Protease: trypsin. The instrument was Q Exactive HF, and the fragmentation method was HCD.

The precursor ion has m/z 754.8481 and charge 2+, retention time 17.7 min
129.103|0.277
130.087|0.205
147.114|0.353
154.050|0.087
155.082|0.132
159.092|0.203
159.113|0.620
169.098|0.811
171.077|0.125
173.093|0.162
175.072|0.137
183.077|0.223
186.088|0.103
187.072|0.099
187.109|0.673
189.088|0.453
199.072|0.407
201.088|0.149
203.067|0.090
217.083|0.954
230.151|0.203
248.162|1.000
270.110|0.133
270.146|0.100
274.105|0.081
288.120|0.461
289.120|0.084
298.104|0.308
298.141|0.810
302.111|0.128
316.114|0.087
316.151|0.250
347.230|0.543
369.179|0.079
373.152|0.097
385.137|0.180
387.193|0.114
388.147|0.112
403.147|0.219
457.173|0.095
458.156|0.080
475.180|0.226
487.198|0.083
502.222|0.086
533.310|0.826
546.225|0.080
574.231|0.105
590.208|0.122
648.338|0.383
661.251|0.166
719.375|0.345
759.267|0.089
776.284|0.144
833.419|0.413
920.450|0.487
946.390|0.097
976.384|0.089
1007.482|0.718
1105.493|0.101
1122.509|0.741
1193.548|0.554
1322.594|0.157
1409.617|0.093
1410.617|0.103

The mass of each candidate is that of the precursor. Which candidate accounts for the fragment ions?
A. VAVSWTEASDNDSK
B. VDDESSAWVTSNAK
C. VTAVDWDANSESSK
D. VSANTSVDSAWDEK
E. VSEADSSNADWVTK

Option E. How many b and y ions match? 2 for A, 2 for B, 2 for C, 4 for D and 17 for E.

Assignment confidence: 99%
Ions assigned: 147.11 y1+, 248.16 y2+, 347.23 y3+, 533.31 y4+, 648.34 y5+, 719.38 y6+, 833.42 y7+, 920.45 y8+, 1007.48 y9+, 1122.51 y10+, 1193.55 y11+, 1322.59 y12+, 1409.62 y13+, 187.11 b2+, 316.15 b3+, 387.19 b4+, 976.38 b10+, 129.10 y1-H2O+, 130.09 y1-NH3+, 230.15 y2-H2O+, 1105.49 y10-NH3+, 169.10 b2-H2O+, 298.14 b3-H2O+, 369.18 b4-H2O+, 159.11 a2+, 173.09 int(EA-CO), 175.07 int(SS), 183.08 int(EA-H2O), 186.09 int(NA), 187.07 int(AD), 189.09 int(SE-CO), 199.07 int(SE-H2O), 201.09 int(EA), 203.07 int(DS), 217.08 int(SE), 270.11 int(SEA-H2O), 274.11 int(ADS), 288.12 int(SEA), 298.10 int(EAD-H2O), 316.11 int(EAD), 373.15 int(ADW), 388.15 int(SNAD), 403.15 int(SEAD), 487.20 int(NADW), 159.09 W immonium, 1410.62 y13+ M+1